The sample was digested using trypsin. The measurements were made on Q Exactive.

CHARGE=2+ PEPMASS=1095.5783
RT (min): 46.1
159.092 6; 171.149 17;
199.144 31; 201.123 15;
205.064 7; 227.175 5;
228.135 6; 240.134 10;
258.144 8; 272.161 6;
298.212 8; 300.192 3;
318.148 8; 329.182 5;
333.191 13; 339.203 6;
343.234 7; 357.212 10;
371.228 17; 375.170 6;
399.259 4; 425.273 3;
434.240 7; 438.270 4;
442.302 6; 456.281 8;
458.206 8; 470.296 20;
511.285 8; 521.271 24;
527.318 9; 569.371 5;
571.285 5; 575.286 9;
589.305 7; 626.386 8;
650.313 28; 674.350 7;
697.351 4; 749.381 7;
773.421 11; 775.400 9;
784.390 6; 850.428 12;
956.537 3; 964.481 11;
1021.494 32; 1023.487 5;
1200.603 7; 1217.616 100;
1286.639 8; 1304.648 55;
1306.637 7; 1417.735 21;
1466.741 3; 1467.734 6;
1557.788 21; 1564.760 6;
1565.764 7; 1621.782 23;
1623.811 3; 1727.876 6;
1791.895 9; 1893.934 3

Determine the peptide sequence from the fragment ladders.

The precursor ion (m/z 1095.5783, charge 2+) has a neutral mass of 2189.142 Da.

Series: y; read from: C-terminus; start: water plus a proton (19.018):
y2 333.191: +314.173 = a gap that may be K + W (this step gives no order)
y3 434.240: +101.049 = T
y4 521.271: +87.031 = S
y5 650.313: +129.042 = E
y6 749.381: +99.068 = V
y7 850.428: +101.047 = T
y8 964.481: +114.053 = N
y9 1021.494: +57.013 = G
y11 1217.616: +196.122 = a gap that may be P + V (this step gives no order)
y12 1304.648: +87.032 = S
y13 1417.735: +113.087 = L/I
y14 1564.760: +147.025 = M(+15.99)
y15 1621.782: +57.022 = G
y17 1791.895: +170.113 = a gap that may be A + V, or G + L/I (this step gives no order)
Between the last y ion and the whole peptide (MH+): 398.25 = a stretch that the mass alone does not identify

Take a proton (1.007) as the start and read the b series from the N-terminus:
b2 199.144: +198.137 = maybe V + V
b3 298.212: +99.068 = V
b4 399.259: +101.047 = T
b5 456.281: +57.022 = G
b6 569.371: +113.090 = L/I
b7 626.386: +57.015 = G
b8 773.421: +147.035 = M(+15.99)

Partial sequence: <198.137>VTGLGM(ox)LS<196.122>GNTVEST<314.173>. Leu and Ile weigh the same, so both are written L.

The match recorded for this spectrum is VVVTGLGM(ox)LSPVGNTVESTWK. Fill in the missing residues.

VV weighs 198.137, for the gap of 198.137.
PV weighs 196.121, for the gap of 196.122.
WK weighs 314.174, for the gap of 314.173.
Peptide mass: 2189.140 Da (calculated).

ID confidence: 99%
Annotation: 159.092 imm(W), 171.149 a2, 199.144 b2, 201.123 internal VT, 205.064 internal GM(ox), 228.135 internal GLG, 240.134 internal VTG-H2O, 258.144 internal VTG, 272.161 internal TGL, 298.212 b3, 300.192 internal VVT, 318.148 internal LGM(ox), 329.182 internal TGLG, 333.191 y2, 357.212 internal VVTG, 371.228 internal VTGL, 375.170 internal GLGM(ox), 399.259 b4, 434.240 y3, 438.270 b5-H2O, 456.281 b5, 521.271 y4, 569.371 b6, 626.386 b7, 650.313 y5, 749.381 y6, 773.421 b8, 850.428 y7, 964.481 y8, 1021.494 y9, 1217.616 y11, 1286.639 y12-H2O, 1304.648 y12, 1417.735 y13, 1557.788 y15-CH4SO, 1564.760 y14, 1565.764 y14 isotope, 1621.782 y15, 1791.895 y17